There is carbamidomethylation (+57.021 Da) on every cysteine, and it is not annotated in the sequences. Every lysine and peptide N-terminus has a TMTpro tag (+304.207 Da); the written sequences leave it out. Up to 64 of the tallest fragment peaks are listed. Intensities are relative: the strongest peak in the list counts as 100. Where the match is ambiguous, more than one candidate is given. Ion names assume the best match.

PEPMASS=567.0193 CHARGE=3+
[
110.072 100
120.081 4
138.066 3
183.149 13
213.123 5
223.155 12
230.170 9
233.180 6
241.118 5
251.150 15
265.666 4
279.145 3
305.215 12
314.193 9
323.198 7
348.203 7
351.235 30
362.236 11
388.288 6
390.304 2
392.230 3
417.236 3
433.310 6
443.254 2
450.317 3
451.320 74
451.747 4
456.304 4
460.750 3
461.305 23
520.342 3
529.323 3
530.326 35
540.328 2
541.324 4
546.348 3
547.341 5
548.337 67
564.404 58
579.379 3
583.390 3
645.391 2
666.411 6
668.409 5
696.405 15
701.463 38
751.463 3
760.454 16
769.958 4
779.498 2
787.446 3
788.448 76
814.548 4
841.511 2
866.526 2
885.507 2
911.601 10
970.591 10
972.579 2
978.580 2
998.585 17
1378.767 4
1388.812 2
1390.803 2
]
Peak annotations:
mz,ion
451.32,y1 +K
564.40,y2 +L
701.46,y3 +H
351.24,y3²⁺
814.55,y4 +I
911.60,y5 +P
456.30,y5²⁺
362.24,b1 +G
461.31,b2 +V
548.34,b3 +S
645.39,b4 +P
788.45,b5 +E(me)
885.51,b6 +P
998.59,b7 +I
530.33,b3-H2O
433.31,a2
520.34,a3
760.45,a5
970.59,a7
213.12,internal-PE(me)-CO
223.16,internal-IH-CO
241.12,internal-PE(me)
251.15,internal-IH
348.20,internal-PIH
110.07,imm H
305.22,cleaved tag
Peptide: GVSPE(me)PIHLK [good, 90%]
Error: +2.1 ppm; Backbone bonds with an ion: 9 of 9; Source protein: Dynamin-1-like protein (DNM1L, O00429); Observed mass: 1698.036 Da; Residues the ladder does not order: none

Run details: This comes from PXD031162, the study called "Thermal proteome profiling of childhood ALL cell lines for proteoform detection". The sample comes from Homo sapiens. Conditions of this sample: material: cells; health: childhood B cell precursor acute lymphoblastic leukemia; extract: soluble protein after heat treatment; fraction: 56. The proteins underwent trypsin digestion. Note that the data were acquired on Q Exactive HF with HCD fragmentation.